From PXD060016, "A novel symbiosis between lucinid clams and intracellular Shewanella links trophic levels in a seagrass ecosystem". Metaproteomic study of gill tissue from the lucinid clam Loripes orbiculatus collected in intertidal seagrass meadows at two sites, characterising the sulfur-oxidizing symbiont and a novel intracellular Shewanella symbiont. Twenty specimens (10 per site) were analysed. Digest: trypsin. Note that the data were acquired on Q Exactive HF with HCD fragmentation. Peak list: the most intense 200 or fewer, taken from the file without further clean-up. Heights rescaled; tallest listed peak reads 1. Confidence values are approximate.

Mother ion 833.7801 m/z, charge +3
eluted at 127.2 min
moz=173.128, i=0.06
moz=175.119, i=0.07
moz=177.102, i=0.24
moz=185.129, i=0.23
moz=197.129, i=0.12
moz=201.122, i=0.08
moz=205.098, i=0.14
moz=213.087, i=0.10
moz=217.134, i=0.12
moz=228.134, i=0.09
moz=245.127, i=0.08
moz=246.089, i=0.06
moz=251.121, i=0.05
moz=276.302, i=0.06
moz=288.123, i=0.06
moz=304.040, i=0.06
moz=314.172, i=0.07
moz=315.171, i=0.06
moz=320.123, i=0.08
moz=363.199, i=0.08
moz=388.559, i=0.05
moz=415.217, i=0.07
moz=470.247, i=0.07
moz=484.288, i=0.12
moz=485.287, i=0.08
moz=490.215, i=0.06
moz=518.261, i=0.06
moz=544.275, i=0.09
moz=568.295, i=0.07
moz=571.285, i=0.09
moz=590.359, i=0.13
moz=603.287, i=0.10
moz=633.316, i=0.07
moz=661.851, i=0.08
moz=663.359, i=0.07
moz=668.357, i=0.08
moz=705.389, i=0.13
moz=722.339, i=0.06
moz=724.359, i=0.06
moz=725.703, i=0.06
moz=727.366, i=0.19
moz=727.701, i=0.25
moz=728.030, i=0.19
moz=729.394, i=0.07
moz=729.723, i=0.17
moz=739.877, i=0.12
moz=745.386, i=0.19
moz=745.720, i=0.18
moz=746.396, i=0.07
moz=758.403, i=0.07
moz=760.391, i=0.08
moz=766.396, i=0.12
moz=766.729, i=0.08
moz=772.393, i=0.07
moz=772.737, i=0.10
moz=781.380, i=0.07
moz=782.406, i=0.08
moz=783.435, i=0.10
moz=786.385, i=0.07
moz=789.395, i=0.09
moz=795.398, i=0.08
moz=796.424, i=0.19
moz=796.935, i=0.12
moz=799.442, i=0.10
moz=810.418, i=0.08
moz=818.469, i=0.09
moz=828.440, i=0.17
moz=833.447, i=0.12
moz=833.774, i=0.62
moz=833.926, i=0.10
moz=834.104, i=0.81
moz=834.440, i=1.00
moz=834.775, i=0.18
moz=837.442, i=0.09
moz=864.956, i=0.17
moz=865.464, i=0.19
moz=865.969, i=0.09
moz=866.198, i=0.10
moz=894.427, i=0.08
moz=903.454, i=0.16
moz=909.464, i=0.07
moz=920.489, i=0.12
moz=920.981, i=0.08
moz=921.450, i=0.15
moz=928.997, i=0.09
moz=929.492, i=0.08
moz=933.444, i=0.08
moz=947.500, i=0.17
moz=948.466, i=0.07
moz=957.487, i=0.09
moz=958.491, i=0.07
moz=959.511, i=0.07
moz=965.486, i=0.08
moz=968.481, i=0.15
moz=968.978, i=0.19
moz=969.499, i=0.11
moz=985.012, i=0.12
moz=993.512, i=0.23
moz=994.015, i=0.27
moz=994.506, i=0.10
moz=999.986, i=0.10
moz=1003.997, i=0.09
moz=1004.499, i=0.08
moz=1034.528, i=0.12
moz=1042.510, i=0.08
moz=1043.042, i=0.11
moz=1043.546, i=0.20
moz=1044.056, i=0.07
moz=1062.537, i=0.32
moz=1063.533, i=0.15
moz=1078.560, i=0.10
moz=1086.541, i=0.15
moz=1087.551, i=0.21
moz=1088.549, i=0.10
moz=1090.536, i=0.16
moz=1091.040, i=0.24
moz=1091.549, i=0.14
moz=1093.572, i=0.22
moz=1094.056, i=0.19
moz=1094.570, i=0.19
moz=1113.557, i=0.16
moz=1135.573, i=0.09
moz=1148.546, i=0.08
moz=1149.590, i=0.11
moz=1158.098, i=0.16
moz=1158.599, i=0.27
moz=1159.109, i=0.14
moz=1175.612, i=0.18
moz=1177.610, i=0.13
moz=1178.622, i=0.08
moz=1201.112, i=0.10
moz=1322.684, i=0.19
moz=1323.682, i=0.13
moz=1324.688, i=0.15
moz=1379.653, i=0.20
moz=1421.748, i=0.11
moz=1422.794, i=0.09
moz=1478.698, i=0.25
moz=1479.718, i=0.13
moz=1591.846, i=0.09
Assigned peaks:
y1 +R 175.12
y3 +TS 363.20
y5 +KV 590.36
y6 +D 705.39
y7 +L 818.47
y8 +E 947.50
y9 +D 1062.54
y10 +I 1175.61
y11 +F 1322.68
y11^2+ 661.85
y12 +V 1421.75
y14 +GI 1591.85
y14^2+ 796.42
y15^2+ +H 864.96
y16^2+ +Q 929.00
y17^2+ +E 993.51
y18^2+ +V 1043.04
y19^2+ +T 1093.57
y20^2+ +E 1158.10
y20^3+ 772.39
b2 +AL 185.13
b3 +E 314.17
b4 +T 415.22
b9 965.49
b10 +I 1078.56
b11 +V 1177.61
b12 +F 1324.69
y2-NH3 245.13
y10-NH3 1158.60
y16-NH3^2+ 920.49
y17-NH3^2+ 985.01
y18-NH3^2+ 1034.53
y20-NH3^2+ 1149.59
prec^3+ 833.77
prec^3+ iso1 834.10
prec^3+ iso2 834.44
prec^3+ iso3 834.78
y15^2+ iso1 865.46
y15^2+ iso2 865.97
y16^2+ iso1 929.49
y17^2+ iso1 994.02
y18^2+ iso1 1043.55
y18^2+ iso2 1044.06
y9 iso1 1063.53
b11 iso1 1178.62
y11 iso1 1323.68
Peptide candidates:
  ALETVEQHGIVFIDELDKVTSR (fairly high)
Error: +6.7 ppm | Matched intensity: 45% | Bond coverage: 18 of 21 | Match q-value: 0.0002 | Measured neutral mass: 2498.318 Da | Residues whose order the peaks leave open: A1-L2, K18-V19, T20-S21